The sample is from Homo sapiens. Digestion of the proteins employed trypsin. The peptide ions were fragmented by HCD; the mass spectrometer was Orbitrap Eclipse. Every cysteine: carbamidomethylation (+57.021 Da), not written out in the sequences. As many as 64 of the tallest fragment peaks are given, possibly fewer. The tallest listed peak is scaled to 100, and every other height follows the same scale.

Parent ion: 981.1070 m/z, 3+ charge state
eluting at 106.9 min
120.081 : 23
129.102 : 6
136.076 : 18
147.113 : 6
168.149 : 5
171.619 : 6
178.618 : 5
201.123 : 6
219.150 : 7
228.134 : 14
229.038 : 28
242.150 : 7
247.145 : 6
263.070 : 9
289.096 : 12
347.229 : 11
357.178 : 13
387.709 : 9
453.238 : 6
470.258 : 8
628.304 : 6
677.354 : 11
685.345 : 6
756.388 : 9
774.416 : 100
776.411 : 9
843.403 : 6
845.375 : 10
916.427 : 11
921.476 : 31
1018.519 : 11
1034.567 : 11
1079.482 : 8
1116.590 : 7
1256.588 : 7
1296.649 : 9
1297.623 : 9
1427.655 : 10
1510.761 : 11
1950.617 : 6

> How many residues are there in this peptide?
Residues: 25.

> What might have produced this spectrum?
  VEQLCSGAAYCQFMDM(ox)LFPGCISLK: 85%
  VEQLCSGAAYCQFM(ox)DMLFPGCISLK: 15%
Too few site-determining ions to place the modification firmly.

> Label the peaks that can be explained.
147.11 y(1) | 347.23 y(3) | 677.35 y(6) | 774.42 y(7) | 387.71 y(7)^2 | 921.48 y(8) | 1034.57 y(9) | 1296.65 y(11) | 1427.66 y(12) | 357.18 b(3) | 470.26 b(4) | 845.38 b(8) | 916.43 b(9) | 1079.48 b(10) | 129.10 y(1)-18 | 843.40 y(14)-17^2 | 453.24 b(4)-17 | 201.12 a(2) | 242.15 internal QL | 263.07 internal DM(ox) | 289.10 internal CQ | 120.08 immonium F | 136.08 immonium Y

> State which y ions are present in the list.
y1, y3, y6, y7, y8, y9, y11 and y12.

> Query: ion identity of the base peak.
The annotation at m/z 774.416 is y(7), which stands for the last 7 residues (PGCISLK), charge 1+.

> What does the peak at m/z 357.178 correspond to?
At m/z 357.178 the ion is b(3), which denotes the first 3 residues (VEQ), charge 1+.

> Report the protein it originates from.
Microtubule-associated protein RP/EB family member 2 (MAPRE2, Q15555), residues 78 to 102.